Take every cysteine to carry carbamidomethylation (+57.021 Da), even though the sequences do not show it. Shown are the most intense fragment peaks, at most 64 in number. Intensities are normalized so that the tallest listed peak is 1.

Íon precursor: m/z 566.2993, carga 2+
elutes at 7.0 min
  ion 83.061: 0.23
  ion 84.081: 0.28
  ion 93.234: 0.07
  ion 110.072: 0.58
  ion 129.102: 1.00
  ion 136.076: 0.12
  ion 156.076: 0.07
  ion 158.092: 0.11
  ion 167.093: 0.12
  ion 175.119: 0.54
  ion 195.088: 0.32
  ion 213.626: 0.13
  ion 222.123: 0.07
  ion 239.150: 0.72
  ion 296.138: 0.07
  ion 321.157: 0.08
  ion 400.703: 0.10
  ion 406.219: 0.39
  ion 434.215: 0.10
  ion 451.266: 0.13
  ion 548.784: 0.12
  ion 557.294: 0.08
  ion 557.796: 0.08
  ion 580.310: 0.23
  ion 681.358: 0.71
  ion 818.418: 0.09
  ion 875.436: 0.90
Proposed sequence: QKGHTEIYR [75%] / QKGHTELYR [20%]
I/L variants: identical fragment masses.
Marked peaks (best match): 84.081 [imm K-NH3]; 110.072 [imm H]; 136.076 [imm Y]; 158.092 [y1-NH3]; 167.093 [internal GH-CO]; 175.119 [y1]; 195.088 [internal GH]; 239.150 [b2-H2O]; 296.138 [internal GHT]; 321.157 [y2-NH3]; 400.703 [y6-H2O++]; 434.215 [b4-NH3]; 451.266 [y3]; 557.294 [precursor-H2O++]; 557.796 [precursor-H2O++ M+1]; 580.310 [y4]; 681.358 [y5]; 818.418 [y6]; 875.436 [y7]

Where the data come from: Organism: Hyphomicrobium sp. MC8b. Experimental condition: strain: MC8b; material: cells; medium: mineral minimal medium; time: exponential phase; genome: PRJEB40967. Protease: trypsin. The experiment used Q Exactive HF as its mass spectrometer.